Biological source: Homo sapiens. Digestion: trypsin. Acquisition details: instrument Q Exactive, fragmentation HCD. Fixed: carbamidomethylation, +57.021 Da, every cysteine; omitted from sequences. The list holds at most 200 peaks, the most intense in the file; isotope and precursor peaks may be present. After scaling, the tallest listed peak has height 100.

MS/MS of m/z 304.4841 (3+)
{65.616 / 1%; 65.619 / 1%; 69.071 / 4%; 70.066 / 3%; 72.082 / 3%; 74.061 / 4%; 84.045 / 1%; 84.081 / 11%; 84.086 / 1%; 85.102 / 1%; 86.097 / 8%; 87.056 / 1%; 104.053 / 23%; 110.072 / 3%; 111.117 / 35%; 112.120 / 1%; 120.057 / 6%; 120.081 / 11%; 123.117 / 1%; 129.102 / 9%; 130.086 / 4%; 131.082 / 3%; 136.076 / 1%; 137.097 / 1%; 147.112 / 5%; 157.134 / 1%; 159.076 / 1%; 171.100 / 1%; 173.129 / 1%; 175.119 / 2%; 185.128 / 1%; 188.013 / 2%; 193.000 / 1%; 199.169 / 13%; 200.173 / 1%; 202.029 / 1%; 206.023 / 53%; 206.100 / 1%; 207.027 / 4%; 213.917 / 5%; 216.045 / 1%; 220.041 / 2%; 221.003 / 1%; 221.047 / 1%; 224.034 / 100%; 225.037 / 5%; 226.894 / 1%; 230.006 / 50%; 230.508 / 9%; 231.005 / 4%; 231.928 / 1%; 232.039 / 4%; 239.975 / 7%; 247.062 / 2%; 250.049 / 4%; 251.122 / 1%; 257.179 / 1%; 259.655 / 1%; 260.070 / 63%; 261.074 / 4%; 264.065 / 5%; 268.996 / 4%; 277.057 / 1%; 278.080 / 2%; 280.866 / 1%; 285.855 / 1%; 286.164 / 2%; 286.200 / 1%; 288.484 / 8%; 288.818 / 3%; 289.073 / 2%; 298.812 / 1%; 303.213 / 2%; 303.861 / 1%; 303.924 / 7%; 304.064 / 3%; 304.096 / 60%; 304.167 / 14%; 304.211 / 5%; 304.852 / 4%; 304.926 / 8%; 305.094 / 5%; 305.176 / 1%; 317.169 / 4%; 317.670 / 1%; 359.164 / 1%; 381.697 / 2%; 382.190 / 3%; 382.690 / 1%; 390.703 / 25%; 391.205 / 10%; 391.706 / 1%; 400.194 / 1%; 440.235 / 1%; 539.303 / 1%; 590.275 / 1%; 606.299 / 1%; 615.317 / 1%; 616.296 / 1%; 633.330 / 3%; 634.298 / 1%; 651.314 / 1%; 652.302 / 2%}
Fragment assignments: 147.11 -> y1 +K, 74.06 -> y1++, 259.66 -> y4++ +RNT, 633.33 -> y5 +D, 317.17 -> y5++, 390.70 -> y6++ +F, 129.10 -> y1-H2O, 130.09 -> y1-NH3, 615.32 -> y5-H2O, 381.70 -> y6-H2O++, 382.19 -> y6-NH3++, 251.12 -> a2, 298.81 -> prec-NH3+++, 84.08 -> immonium K-NH3, 87.06 -> immonium N, 104.05 -> immonium M, 120.08 -> immonium F, 317.67 -> y5++ M+1, 382.69 -> y6-NH3++ M+1, 391.21 -> y6++ M+1, 391.71 -> y6++ M+2
Peptide call: MFDRNTK
Probability correct: 0.95
PTMs: none; Monoisotopic mass: 910.4331 Da; Precursor mass error: -2.9 ppm; Backbone bonds with an ion: 4 of 6; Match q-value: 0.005; Observed mass: 910.430 Da